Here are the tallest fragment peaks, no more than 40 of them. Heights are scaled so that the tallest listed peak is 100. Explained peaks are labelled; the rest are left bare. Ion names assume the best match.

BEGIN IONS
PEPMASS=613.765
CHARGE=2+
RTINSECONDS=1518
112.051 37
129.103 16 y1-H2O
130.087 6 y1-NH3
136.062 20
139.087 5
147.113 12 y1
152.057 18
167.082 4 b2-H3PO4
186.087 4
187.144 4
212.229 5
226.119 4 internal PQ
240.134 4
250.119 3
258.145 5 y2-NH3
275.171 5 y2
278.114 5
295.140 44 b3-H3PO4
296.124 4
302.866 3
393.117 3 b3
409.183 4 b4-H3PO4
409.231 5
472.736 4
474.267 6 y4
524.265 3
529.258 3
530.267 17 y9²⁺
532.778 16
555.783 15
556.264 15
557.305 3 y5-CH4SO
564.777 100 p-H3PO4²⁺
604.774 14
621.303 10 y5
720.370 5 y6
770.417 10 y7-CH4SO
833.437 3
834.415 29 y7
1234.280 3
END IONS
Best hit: S[Phospho]PQNVM[Oxidation]AQQK [secure]
Modifications: phosphorylation on S1 and oxidation on M6
Molecular formula: C46H80N15O20PS
Calculated monoisotopic mass: 1225.5162 Da
Intensity explained: 60%
Backbone bonds with an ion: 7 of 9
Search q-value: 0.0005
Measured neutral mass: 1225.515 Da

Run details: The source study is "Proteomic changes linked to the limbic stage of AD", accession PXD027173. Source species: Homo sapiens. The sample: material: brain tissue, entorhinal cortex; clinical group: Alzheimer's disease (Braak stage III-IV); extract: Fe(III)-IMAC phosphopeptide enrichment. The proteins underwent trypsin digestion. Data were collected with HCD fragmentation on Q Exactive HF.